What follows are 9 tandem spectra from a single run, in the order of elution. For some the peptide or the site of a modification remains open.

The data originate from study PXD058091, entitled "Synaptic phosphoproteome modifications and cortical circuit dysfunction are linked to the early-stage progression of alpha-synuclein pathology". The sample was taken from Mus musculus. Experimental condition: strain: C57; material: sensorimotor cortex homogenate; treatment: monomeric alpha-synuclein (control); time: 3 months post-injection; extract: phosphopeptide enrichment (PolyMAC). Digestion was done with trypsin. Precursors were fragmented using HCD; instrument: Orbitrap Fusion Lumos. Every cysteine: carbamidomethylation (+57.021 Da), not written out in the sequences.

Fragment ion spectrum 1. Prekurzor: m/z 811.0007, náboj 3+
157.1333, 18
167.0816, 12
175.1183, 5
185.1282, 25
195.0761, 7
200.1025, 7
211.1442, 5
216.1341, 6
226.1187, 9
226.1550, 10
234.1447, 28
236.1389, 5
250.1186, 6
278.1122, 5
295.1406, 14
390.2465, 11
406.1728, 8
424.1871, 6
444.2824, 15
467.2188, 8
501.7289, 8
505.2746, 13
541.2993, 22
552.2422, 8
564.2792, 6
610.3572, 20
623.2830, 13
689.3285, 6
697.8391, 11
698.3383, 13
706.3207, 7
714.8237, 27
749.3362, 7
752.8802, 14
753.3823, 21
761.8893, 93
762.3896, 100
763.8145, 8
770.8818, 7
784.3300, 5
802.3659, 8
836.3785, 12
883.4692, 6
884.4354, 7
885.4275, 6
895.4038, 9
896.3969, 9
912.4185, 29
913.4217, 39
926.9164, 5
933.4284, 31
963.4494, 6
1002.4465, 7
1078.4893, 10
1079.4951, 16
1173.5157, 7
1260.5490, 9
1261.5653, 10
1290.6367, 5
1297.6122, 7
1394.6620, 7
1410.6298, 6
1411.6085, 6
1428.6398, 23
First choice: LAAGAES(+79.97)PQPASGNS(+79.97)PSEDDRSK - fairly high; or LAAGAES(+79.97)PQPAS(+79.97)GNSPSEDDRSK - very low
These differ only in where the modification sits.
Mods: phosphorylation on S7 and phosphorylation on S15 | Calculated monoisotopic mass: 2429.9738 Da | Source protein: Protein kinase C epsilon type (Prkce, P16054) | Protein's organism: Mus musculus | Precursor neutral mass: 2429.980 Da
Annotated peaks (best match): y2 234.1447, y3 390.2465, y4 505.2746, y6 749.3362, y7 836.3785, y8 933.4284, y8(2+) 467.2188, y14(2+) 763.8145, b2 185.1282, b10 1002.4465, y2-H2O 216.1341, y9-H3PO4(2+) 501.7289, y11-H3PO4 1173.5157, y12-H3PO4 1260.5490, y14-H3PO4 1428.6398, y14-H3PO4(2+) 714.8237, a2 157.1333, int(AAG) 200.1025

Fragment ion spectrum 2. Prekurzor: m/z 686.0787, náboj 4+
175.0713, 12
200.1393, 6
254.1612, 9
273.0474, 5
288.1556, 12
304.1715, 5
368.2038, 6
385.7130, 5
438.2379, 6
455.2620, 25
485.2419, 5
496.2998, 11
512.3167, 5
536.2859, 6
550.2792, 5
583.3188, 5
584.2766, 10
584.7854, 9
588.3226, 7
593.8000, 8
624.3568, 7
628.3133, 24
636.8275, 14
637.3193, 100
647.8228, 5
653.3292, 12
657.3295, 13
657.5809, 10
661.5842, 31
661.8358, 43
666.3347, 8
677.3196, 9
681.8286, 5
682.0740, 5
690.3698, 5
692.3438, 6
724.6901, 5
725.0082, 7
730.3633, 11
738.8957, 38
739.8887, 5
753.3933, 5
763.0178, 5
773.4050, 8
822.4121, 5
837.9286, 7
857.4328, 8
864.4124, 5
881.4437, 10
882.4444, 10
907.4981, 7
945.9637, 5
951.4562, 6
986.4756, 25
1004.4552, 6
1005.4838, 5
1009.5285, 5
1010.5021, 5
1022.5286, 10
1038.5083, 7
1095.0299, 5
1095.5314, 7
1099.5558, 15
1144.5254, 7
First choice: RPNKQEESES(+79.97)PVDRPLTENPPNK - high
Mods: phosphorylation on S10 | Calculated monoisotopic mass: 2740.2818 Da | Source protein: SRSF protein kinase 1 (Srpk1, O70551) | Protein's organism: Mus musculus | Precursor neutral mass: 2740.286 Da
Annotated peaks: y4 455.2620, y9 1009.5285, y10(2+) 583.3188, y12(2+) 690.3698, y13(2+) 738.8957, b2 254.1612, b3 368.2038, b4 496.2998, b5 624.3568, b6 753.3933, b7 882.4444, b8(2+) 485.2419, b18(3+) 725.0082, b19(3+) 763.0178, y4-NH3 438.2379, y14-H3PO4(2+) 773.4050, y15-H3PO4(2+) 837.9286, y16-H3PO4(2+) 881.4437, y17-H3PO4(2+) 945.9637, b5-NH3(2+) 304.1715, b8-H2O 951.4562, b10-H3PO4(2+) 584.2766, b19-H3PO4(2+) 1095.0299, parent-H3PO4(4+) 661.5842, parent-NH3(4+) 681.8286, parent-H3PO4(4+) M+1 661.8358, parent-NH3(4+) M+1 682.0740, b19-H3PO4(2+) M+1 1095.5314

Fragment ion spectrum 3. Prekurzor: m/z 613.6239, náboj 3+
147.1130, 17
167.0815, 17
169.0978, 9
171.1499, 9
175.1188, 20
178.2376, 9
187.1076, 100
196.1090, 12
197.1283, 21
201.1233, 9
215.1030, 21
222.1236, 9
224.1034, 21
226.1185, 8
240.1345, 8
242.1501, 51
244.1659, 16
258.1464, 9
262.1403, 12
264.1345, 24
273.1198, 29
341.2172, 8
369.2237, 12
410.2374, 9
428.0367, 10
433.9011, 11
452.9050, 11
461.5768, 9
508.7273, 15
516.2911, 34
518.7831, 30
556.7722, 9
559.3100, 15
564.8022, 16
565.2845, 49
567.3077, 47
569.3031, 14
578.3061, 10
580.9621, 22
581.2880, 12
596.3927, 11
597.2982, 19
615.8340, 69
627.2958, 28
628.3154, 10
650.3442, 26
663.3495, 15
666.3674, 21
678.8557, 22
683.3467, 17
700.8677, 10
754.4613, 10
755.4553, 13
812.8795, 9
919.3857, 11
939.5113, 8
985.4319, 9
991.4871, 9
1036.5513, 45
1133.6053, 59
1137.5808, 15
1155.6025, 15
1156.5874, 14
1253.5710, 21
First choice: DVSGQVPSAGKSS(+79.97)PTVDK - medium; or DVSGQVPSAGKS(+79.97)SPTVDK - very low; or DVSGQVPS(+79.97)AGKSSPTVDK - very low
These differ only in where the modification sits.
Source protein: Chloride channel CLIC-like protein 1 (Clcc1, Q99LI2) | Protein's organism: Mus musculus | Precursor neutral mass: 1837.850 Da
Annotated peaks (best match): y1 147.1130, y2 262.1403, y5 559.3100, y12 1253.5710, y12(2+) 627.2958, y16(2+) 812.8795, b2 215.1030, b7 683.3467, y12-H3PO4 1155.6025, y12-H3PO4(2+) 578.3061, a2 187.1076, parent-H3PO4(3+) 580.9621, int(SGQ) 273.1198

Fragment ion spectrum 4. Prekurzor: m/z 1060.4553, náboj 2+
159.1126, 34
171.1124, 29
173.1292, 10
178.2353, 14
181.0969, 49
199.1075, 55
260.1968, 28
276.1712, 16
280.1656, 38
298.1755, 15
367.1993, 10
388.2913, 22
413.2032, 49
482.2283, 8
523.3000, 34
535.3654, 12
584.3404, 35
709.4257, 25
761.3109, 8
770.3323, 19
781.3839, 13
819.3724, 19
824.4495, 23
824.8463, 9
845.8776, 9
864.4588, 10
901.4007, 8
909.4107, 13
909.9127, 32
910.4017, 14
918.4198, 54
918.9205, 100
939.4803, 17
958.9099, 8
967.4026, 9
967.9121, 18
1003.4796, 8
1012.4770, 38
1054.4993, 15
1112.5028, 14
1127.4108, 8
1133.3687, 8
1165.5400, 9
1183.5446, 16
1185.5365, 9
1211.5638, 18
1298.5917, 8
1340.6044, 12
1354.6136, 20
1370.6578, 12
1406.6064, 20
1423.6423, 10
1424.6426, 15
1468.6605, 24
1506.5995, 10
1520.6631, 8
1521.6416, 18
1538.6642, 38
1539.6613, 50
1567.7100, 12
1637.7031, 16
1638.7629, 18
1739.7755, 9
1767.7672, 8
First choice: SVPTVDS(+79.97)GNEDDDSSFKIK - high
Mods: phosphorylation on S7 | Calculated monoisotopic mass: 2118.8994 Da | Source protein: Eukaryotic translation initiation factor 5B (Eif5b, Q05D44) | Protein's organism: Mus musculus | Precursor neutral mass: 2118.896 Da
Annotated peaks: y2 260.1968, y3 388.2913, y4 535.3654, y6 709.4257, y7 824.4495, y8 939.4803, y9 1054.4993, y10 1183.5446, y12 1354.6136, y13(2+) 761.3109, y17(2+) 967.4026, y10-H2O 1165.5400, y13-H3PO4 1423.6423, y14-H3PO4 1538.6642, y15-H3PO4(2+) 819.3724, y17-H3PO4(2+) 918.4198, b4-H2O 367.1993, a2 159.1126, int(VPT-H2O) 280.1656, int(VPT) 298.1755, int(PTVD) 413.2032, y17-H3PO4(2+) M+1 918.9205, y17(2+) M+1 967.9121, y13-H3PO4 M+1 1424.6426, y14-H3PO4 M+1 1539.6613

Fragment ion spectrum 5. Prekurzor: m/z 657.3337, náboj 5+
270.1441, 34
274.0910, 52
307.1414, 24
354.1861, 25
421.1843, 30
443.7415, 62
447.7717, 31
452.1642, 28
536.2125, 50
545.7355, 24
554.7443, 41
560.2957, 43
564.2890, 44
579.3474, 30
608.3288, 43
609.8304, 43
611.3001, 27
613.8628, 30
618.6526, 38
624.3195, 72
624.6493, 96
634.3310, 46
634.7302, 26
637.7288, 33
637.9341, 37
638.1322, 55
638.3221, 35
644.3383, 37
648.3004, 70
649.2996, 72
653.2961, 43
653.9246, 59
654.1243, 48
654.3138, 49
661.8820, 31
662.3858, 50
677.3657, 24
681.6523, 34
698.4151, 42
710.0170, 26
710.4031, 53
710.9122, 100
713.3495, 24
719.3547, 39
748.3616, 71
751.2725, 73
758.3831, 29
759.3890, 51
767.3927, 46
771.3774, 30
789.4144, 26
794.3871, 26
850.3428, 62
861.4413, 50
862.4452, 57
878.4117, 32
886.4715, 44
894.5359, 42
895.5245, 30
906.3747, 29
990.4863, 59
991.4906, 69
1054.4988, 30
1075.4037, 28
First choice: LRPTRTSSESIY(+79.97)SRPGSSIPGSPGHTIYAK - very low; or LRPTRTSS(+79.97)ESIYSRPGSSIPGSPGHTIYAK - very low; or LRPTRTSSES(+79.97)IYSRPGSSIPGSPGHTIYAK - very low; or LRPTRTS(+79.97)SESIYSRPGSSIPGSPGHTIYAK - very low
These differ only in where the modification sits.
Precursor neutral mass: 3281.632 Da
Annotated peaks (best match): y7 789.4144, y8 886.4715, y8(2+) 443.7415, y11(2+) 564.2890, b18(3+) 681.6523, b19(3+) 719.3547, parent-H3PO4(5+) 637.7288, parent-NH3(5+) 653.9246, parent-H3PO4(5+) M+1 637.9341, parent-H3PO4(5+) M+2 638.1322, parent-NH3(5+) M+1 654.1243

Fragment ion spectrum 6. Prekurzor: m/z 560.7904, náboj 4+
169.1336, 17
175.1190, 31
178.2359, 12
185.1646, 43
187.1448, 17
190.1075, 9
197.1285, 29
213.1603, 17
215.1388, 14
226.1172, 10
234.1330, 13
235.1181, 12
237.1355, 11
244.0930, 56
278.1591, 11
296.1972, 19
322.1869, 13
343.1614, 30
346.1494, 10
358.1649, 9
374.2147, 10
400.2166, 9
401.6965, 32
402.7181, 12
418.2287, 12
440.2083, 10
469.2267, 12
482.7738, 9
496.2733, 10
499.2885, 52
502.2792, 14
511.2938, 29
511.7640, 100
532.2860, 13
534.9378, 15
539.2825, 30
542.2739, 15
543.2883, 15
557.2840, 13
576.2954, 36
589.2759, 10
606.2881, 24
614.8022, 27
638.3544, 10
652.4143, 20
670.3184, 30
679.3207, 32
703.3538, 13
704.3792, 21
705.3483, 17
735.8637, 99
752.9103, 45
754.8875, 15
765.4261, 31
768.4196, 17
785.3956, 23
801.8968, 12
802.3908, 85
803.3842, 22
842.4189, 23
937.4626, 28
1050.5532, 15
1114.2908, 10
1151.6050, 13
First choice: DQVPVVPGSLKGQS(+79.97)PTAPGPTK - medium; or DQVPVVPGS(+79.97)LKGQSPTAPGPTK - very low
These differ only in where the modification sits.
Source protein: Microtubule-associated protein 6 (Map6, Q7TSJ2) | Protein's organism: Mus musculus | Precursor neutral mass: 2239.132 Da
Annotated peaks (best match): y5 499.2885, y8 768.4196, y16(2+) 801.8968, y16(3+) 534.9378, b2 244.0930, b3 343.1614, b4 440.2083, b5 539.2825, b6 638.3544, b15(2+) 785.3956, y11-H3PO4(2+) 511.7640, y15-H3PO4(2+) 704.3792, y16-H3PO4(2+) 752.9103, y17-H2O(2+) 842.4189, int(APG) 226.1172, int(VPV) 296.1972

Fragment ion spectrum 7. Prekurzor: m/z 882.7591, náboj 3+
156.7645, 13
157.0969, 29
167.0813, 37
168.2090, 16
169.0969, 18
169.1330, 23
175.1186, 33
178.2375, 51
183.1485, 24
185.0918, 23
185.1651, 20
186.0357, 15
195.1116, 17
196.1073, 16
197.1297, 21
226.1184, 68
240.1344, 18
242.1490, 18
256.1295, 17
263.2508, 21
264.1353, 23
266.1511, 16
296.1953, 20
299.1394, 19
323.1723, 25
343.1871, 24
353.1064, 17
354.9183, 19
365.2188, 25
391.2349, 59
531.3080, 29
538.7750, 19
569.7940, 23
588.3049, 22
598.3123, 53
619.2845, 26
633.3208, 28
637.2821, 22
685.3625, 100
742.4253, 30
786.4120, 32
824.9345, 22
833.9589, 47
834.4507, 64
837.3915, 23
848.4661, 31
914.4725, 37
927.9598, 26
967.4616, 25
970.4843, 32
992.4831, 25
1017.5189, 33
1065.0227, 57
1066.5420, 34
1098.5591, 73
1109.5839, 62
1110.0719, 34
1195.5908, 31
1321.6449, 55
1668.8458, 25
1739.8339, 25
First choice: GGGASSPAPVVFTVGS(+79.97)PPSGATPPQSTR - fairly high
Mods: phosphorylation on S16 | Calculated monoisotopic mass: 2645.2487 Da | Source protein: Serine/threonine-protein kinase ULK1 (Ulk1, O70405) | Protein's organism: Mus musculus | Precursor neutral mass: 2645.255 Da
Annotated peaks: y1 175.1186, y5 588.3049, y6 685.3625, y6(2+) 343.1871, y7 786.4120, y9 914.4725, y11 1098.5591, y12 1195.5908, y12(2+) 598.3123, y14-H3PO4 1321.6449, y17-H3PO4 1668.8458, y22-H3PO4(2+) 1066.5420, y23-H3PO4(2+) 1110.0719, int(SPA) 256.1295, int(PAP) 266.1511, int(PVV) 296.1953, int(PPQ) 323.1723, int(PAPV) 365.2188

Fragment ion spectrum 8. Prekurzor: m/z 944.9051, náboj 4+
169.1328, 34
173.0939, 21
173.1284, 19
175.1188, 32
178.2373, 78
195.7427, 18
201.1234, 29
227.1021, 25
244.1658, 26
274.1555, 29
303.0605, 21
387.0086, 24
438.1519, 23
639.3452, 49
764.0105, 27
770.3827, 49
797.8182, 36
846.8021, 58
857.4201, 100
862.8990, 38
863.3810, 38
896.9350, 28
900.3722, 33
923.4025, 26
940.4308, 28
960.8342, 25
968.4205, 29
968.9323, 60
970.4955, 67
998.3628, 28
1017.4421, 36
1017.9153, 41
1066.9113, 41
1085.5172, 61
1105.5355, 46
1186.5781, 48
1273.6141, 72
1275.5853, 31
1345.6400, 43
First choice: SSSRGSS(+79.97)EAS(+79.97)PSRDASPGGPGGPGFASTDISMYTLSR - very low; or S(+79.97)SSRGSSEAS(+79.97)PSRDASPGGPGGPGFASTDISMYTLSR - very low; or SSSRGS(+79.97)SEAS(+79.97)PSRDASPGGPGGPGFASTDISMYTLSR - very low; or SSS(+79.97)RGSSEAS(+79.97)PSRDASPGGPGGPGFASTDISMYTLSR - very low
These differ only in where the modification sits.
Precursor neutral mass: 3775.591 Da
Annotated peaks (best match): y1 175.1188, y5 639.3452, y6 770.3827, y7 857.4201, y8 970.4955, y9 1085.5172, y10 1186.5781, y11 1273.6141, b10-H3PO4 998.3628, b16-NH3(2+) 846.8021

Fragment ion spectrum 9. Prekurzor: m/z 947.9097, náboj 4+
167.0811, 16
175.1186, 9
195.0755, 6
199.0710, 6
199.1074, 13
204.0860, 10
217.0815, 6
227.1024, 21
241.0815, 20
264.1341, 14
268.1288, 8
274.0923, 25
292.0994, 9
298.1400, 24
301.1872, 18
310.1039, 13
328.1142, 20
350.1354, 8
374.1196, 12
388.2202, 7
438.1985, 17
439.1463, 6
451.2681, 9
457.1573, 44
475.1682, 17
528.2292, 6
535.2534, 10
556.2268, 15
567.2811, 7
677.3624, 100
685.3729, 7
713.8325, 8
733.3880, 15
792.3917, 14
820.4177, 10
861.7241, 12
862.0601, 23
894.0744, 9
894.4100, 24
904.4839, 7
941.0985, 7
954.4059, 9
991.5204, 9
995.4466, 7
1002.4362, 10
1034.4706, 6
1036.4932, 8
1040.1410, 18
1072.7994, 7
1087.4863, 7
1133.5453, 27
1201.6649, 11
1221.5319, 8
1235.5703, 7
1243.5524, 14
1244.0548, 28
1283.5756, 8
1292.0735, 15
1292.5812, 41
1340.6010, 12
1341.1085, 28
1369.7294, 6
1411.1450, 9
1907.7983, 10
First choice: (+42.01)-SEDTVPEAAS(+79.97)PPPSQGQHYFDRFSEDDPEYLR - fairly high
Mods: acetylation on the N-terminus and phosphorylation on S10 | Calculated monoisotopic mass: 3787.5952 Da | Source protein: Beta-adducin (Add2, Q9QYB8) | Protein's organism: Mus musculus | Precursor neutral mass: 3787.610 Da
Annotated peaks: y1 175.1186, y3 451.2681, y5 677.3624, y6 792.3917, y11(2+) 713.8325, y17(2+) 1087.4863, y20(2+) 1243.5524, y21(2+) 1292.0735, y21(3+) 861.7241, y22(2+) 1340.6010, y22(3+) 894.0744, b3 374.1196, b4 475.1682, y21-NH3(2+) 1283.5756, b2-H2O 241.0815, b4-H2O 457.1573, b5-H2O 556.2268, int(PEA) 298.1400, int(DDP) 328.1142, y21(3+) M+1 862.0601, y22(3+) M+1 894.4100, y20(2+) M+1 1244.0548, y21(2+) M+1 1292.5812, y22(2+) M+1 1341.1085